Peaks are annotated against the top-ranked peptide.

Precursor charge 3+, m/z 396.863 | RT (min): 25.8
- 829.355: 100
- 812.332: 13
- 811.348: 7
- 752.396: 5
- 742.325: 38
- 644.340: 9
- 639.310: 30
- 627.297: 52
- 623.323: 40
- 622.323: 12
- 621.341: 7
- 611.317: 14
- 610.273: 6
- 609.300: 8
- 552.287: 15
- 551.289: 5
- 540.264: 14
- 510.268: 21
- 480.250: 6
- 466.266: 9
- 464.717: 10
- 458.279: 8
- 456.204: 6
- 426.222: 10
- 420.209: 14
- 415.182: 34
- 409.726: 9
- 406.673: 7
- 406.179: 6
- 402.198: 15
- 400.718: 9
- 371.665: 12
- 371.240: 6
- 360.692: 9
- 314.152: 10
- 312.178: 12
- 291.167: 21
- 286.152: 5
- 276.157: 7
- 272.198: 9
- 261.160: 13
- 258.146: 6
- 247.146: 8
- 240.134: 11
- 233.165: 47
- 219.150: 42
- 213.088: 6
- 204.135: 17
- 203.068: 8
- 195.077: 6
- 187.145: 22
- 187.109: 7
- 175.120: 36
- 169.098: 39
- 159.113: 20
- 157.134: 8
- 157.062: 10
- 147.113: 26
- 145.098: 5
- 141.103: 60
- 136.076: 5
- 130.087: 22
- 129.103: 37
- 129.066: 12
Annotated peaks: 175.120 y_1+ +R | 312.178 y_2+ +H | 426.222 y_3+ +N | 540.264 y_4+ +N | 627.297 y_5+ +S | 314.152 y_5++ | 742.325 y_6+ +D | 371.665 y_6++ | 829.355 y_7+ +S | 415.182 y_7++ | 464.717 y_8++ +V | 261.160 b_2+ +LF | 610.273 y_5-NH3+ | 811.348 y_7-H2O+ | 812.332 y_7-NH3+ | 406.179 y_7-H2O++ | 456.204 y_8-NH3++ | 233.165 a_2+
Top candidate: LFVSDSNNHR
Reliability: 0.99
Modifications: none; Share of listed intensity explained: 39%; From protein: Thioredoxin domain-containing protein (CHLRE_13g586050v5, A0A2K3D0R0); Protein positions: 273-282; Protein's organism: Chlamydomonas reinhardtii; Neutral mass: 1187.567 Da; Residues the ladder does not order: L1-F2

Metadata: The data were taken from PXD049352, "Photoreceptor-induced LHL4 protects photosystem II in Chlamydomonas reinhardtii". Sample origin: Chlamydomonas reinhardtii. The enzyme used for digestion was trypsin. Mass spectrometer: Orbitrap Exploris 480.